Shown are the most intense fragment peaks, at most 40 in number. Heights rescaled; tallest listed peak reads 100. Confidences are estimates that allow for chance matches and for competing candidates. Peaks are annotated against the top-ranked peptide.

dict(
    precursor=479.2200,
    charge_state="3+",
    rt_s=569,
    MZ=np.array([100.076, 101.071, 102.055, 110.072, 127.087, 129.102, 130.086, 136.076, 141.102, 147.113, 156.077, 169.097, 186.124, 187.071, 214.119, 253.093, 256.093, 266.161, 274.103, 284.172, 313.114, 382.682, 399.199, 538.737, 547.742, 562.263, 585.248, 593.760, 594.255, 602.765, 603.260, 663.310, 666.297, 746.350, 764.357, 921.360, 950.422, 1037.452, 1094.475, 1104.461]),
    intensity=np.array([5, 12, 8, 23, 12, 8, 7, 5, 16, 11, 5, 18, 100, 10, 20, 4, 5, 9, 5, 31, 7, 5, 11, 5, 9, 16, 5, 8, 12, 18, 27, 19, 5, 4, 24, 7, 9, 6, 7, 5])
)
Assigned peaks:
  147.113 y1
  284.172 y2
  562.263 y4
  663.310 y5
  764.357 y6
  382.682 y6(2+)
  950.422 y8
  1094.475 y10
  547.742 y10(2+)
  214.119 b2
  399.199 b4
  1037.452 b10
  129.102 y1-H2O
  130.086 y1-NH3
  266.161 y2-H2O
  746.350 y6-H2O
  538.737 y10-H2O(2+)
  602.765 y11-H2O(2+)
  603.260 y11-NH3(2+)
  186.124 a2
  187.071 internal GE
  253.093 internal DH
  256.093 internal SGE-H2O
  274.103 internal SGE
  101.071 Q immonium
  102.055 E immonium
  110.072 H immonium
  136.076 Y immonium
Interpretation: NVQGSGETTYDHK
Confidence in the match: 0.99
Other candidates: none in contention
Modified residues: none
Calculated monoisotopic mass: 1434.6375 Da
Bonds covered: 10 of 12
Source protein: Apolipoprotein B-100 (APOB, P04114)
Residues: 1403-1415
Organism: Homo sapiens
Precursor neutral mass: 1434.638 Da

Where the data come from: This sample is of Homo sapiens origin. The sample: material: blood plasma. The spectra were recorded with HCD fragmentation.